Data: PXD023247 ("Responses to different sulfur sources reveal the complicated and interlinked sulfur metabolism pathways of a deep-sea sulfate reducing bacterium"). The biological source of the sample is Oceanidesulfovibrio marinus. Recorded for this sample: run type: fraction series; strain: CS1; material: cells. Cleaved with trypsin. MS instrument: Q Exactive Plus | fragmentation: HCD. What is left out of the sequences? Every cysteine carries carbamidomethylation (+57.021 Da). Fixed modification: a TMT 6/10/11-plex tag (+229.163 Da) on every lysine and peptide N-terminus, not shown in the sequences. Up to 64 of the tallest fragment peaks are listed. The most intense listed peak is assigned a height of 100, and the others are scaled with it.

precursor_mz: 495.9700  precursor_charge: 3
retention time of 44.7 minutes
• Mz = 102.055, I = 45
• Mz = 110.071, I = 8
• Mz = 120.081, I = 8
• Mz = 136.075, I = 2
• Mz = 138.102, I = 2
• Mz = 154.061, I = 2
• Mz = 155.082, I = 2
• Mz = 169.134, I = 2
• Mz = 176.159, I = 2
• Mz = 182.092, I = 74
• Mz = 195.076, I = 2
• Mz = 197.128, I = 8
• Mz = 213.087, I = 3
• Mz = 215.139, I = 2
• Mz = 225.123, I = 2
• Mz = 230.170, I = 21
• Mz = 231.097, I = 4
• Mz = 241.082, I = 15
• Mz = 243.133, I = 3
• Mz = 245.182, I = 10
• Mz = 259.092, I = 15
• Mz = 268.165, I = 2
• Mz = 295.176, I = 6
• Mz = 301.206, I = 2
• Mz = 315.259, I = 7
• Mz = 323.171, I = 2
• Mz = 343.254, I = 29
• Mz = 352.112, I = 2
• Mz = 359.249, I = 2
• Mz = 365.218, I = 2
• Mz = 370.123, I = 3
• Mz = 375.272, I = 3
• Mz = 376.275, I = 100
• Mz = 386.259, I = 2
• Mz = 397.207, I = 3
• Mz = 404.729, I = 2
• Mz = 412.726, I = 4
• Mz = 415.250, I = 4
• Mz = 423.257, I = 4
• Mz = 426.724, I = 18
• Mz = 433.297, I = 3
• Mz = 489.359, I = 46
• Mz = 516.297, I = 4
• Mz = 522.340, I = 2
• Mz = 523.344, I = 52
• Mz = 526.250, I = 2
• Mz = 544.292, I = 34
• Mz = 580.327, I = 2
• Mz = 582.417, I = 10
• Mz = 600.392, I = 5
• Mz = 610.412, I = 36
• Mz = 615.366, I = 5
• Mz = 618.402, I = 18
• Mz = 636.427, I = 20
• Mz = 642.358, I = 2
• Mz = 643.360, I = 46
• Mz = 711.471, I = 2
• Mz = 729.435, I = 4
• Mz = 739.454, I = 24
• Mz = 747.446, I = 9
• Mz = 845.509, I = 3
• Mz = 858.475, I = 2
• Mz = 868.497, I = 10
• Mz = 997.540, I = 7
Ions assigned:
376.275	y(1)
489.359	y(2)
245.182	y(2) 2+
618.402	y(3)
747.446	y(4)
343.254	b(1)
610.412	b(4)
739.454	b(5)
868.497	b(6)
997.540	b(7)
359.249	y(1)-NH3
600.392	y(3)-H2O
729.435	y(4)-H2O
365.218	y(4)-H2O 2+
858.475	y(5)-H2O
315.259	a(1)
582.417	a(4)
268.165	internal PGL
397.207	internal PGLE
526.250	internal PGLEE
102.055	imm E
230.170	whole tag
Likeliest peptide: LPGLEEELK
Assignment confidence: confident, 99%
Theoretical neutral mass: 1484.8856 Da
Bonds covered: 6 of 8
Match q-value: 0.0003
From protein: Peptide chain release factor 1 (prfA, A0ABX6NIM8)
Protein's organism: Oceanidesulfovibrio marinus
Precursor neutral mass: 1484.888 Da